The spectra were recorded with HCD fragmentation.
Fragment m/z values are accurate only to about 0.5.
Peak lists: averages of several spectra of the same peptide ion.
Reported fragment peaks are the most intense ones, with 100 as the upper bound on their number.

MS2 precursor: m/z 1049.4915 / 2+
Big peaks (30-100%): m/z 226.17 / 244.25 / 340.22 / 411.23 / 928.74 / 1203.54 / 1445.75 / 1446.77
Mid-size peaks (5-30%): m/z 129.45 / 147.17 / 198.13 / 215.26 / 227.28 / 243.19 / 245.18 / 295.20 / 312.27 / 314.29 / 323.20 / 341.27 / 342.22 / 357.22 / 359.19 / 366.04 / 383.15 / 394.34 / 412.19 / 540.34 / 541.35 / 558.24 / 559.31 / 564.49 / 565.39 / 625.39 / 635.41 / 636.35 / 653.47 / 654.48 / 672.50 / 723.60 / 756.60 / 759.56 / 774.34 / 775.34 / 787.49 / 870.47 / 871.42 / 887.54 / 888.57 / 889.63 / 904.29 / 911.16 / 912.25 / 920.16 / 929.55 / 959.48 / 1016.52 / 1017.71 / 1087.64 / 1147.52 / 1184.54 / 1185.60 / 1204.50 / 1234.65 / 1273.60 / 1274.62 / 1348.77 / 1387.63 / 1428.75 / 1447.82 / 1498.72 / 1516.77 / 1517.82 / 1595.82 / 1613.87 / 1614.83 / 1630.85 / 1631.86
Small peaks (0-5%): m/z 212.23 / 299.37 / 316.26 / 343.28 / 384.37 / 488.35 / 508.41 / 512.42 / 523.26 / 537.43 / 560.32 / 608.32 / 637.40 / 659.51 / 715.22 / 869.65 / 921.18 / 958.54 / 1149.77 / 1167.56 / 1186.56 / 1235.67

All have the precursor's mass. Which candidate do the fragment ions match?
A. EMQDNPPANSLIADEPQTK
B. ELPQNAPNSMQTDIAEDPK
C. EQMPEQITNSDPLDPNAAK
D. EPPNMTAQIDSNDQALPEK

Candidate B.

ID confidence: very strong
Identified fragments: [(244.25, "y2"), (1445.75, "y13"), (226.17, "y2-H2O"), (340.22, "b3"), (1446.77, "y13 isotope"), (928.74, "y17++"), (635.41, "b6-H2O"), (559.31, "y5"), (1613.87, "y15-NH3"), (672.50, "y6"), (888.57, "y8"), (653.47, "b6"), (723.60, "y13++"), (243.19, "b2"), (312.27, "a3"), (1516.77, "y14"), (1016.52, "y9"), (565.39, "b5-NH3 or y10-H2O++"), (147.17, "y1"), (359.19, "y3"), (787.49, "y7"), (1234.65, "y11"), (1517.82, "y14 isotope"), (323.20, "b3-NH3"), (564.49, "b5-H2O"), (625.39, "a6"), (215.26, "a2"), (1630.85, "y15"), (870.47, "y8-H2O"), (1017.71, "y9 isotope"), (889.63, "y8 isotope"), (1428.75, "y13-NH3"), (1498.72, "y14-H2O"), (1614.83, "y15-NH3 isotope"), (1348.77, "y12"), (1147.52, "y10"), (560.32, "y5 isotope"), (488.35, "y4"), (1235.67, "y11 isotope")]